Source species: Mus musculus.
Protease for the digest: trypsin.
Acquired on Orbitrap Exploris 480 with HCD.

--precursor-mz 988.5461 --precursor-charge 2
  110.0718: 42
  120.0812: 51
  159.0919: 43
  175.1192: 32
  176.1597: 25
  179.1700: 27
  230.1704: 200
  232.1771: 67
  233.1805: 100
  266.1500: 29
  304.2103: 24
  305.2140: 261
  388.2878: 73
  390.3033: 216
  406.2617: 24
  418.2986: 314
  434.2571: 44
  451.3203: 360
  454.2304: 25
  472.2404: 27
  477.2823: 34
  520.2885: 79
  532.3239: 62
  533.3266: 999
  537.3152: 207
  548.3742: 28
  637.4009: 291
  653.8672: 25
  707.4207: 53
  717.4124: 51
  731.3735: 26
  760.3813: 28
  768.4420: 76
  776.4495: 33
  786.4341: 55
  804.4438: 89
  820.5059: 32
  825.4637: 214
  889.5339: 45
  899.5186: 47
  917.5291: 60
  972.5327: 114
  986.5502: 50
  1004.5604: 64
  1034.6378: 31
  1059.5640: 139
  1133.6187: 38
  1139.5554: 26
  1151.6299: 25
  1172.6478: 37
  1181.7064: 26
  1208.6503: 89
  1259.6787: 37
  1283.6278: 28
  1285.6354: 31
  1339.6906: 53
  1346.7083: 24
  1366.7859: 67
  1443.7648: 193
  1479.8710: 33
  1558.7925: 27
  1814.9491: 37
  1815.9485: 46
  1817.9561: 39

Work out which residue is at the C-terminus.
Residue: lysine (K).

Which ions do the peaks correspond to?
y1 at 451.3203 | y2 at 637.4009 | y3 at 768.4420 | y4 at 825.4637 | y5 at 972.5327 | y6 at 1059.5640 | y7 at 1172.6478 | y8 at 1259.6787 | y9 at 1346.7083 | y10 at 1443.7648 | y11 at 1558.7925 | b1 at 418.2986 | b2 at 533.3266 | b4 at 717.4124 | b5 at 804.4438 | b6 at 917.5291 | b7 at 1004.5604 | b8 at 1151.6299 | b9 at 1208.6503 | b10 at 1339.6906 | b5-H2O at 786.4341 | b6-H2O at 899.5186 | b7-H2O at 986.5502 | b8-H2O at 1133.6187 | a1 at 390.3033 | a5 at 776.4495 | a6 at 889.5339 | internal PSSLS at 472.2404 | immonium F at 120.0812 | immonium W at 159.0919 | tag ion at 305.2140

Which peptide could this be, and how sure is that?
[+304.2071]-IDPSSLSFGMWK[+304.2071]
Assignment confidence: 0.99

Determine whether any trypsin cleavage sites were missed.
The peptide contains none.

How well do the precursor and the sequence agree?
m/z (calc) = 988.5440; error = +2.1 ppm.

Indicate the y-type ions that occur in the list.
y1, y2, y3, y4, y5, y6, y7, y8, y9, y10 and y11.

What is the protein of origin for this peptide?
Scavenger receptor class B member 1 (Scarb1, Q61009), residues 46 to 57.